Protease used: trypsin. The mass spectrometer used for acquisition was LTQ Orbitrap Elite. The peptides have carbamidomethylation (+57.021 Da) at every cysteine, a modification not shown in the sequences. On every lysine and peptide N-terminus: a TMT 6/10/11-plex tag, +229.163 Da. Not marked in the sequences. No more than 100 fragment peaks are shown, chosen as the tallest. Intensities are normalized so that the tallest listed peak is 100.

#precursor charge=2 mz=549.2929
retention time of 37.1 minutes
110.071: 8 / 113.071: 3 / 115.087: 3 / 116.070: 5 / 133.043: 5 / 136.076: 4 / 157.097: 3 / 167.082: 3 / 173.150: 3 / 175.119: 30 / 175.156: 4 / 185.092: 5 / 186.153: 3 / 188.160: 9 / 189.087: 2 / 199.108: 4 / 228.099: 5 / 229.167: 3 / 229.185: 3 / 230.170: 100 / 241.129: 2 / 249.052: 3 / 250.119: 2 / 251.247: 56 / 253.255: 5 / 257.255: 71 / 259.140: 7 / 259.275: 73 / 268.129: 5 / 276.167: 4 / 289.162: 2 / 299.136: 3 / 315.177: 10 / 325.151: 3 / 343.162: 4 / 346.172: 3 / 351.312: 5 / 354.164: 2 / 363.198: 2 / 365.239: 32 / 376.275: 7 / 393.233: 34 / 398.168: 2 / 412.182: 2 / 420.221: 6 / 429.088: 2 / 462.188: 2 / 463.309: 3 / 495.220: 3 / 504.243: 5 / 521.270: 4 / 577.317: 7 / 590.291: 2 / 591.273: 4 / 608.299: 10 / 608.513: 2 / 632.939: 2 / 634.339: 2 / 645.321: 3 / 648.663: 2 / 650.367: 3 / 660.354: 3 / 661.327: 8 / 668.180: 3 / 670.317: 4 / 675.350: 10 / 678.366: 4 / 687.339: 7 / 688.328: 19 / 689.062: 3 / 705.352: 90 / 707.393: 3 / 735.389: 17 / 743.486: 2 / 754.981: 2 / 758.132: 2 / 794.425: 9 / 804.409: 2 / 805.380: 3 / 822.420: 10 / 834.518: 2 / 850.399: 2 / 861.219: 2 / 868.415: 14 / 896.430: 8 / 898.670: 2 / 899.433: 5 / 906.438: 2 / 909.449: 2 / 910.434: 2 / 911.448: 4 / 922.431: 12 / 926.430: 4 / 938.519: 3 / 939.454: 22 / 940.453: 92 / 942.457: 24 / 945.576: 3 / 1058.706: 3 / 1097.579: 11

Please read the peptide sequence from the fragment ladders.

The precursor's neutral mass is 1096.571 Da, given m/z 549.2929 and charge 2+.

y ladder (C-terminus first), start = water + proton (19.018):
y1 175.119: +156.101 = R
y2 276.167: +101.048 = T
y3 363.198: +87.031 = S
y4 420.221: +57.023 = G
y5 521.270: +101.049 = T
y6 608.299: +87.029 = S
y7 705.352: +97.053 = P
MH+ minus the last y ion: 392.23 = Y with the terminal +229.16

Reading the b ions from the N-terminus, with a proton (1.007) as the start:
b1 393.233: +392.226 = Y with the terminal +229.16
b3 577.317: +184.084 = a gap that fits P + S (order open)
b4 678.366: +101.049 = T
b5 735.389: +57.023 = G
b6 822.420: +87.031 = S
Last b ion to whole peptide (MH+, less water): 257.15 = a gap that fits R + T (order open)

Calculated mass 1096.572 Da; matched peptide YPSTGSTR.

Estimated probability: 99%
Ion assignments: 230.17 -> whole tag, 705.35 -> y7, 393.23 -> b1, 365.24 -> a1, 175.12 -> y1, 688.33 -> y7-NH3, 735.39 -> b5, 1097.58 -> prec, 822.42 -> b6, 608.30 -> y6, 794.43 -> a6, 259.14 -> y2-NH3, 577.32 -> b3, 687.34 -> y7-H2O, 420.22 -> y4, 504.24 -> y5-NH3, 678.37 -> b4, 591.27 -> y6-NH3, 521.27 -> y5, 343.16 -> internal PSTG, 276.17 -> y2, 136.08 -> imm Y, 707.39 -> a5, 346.17 -> y3-NH3, 660.35 -> b4-H2O, 650.37 -> a4, 804.41 -> b6-H2O, 590.29 -> y6-H2O, 363.20 -> y3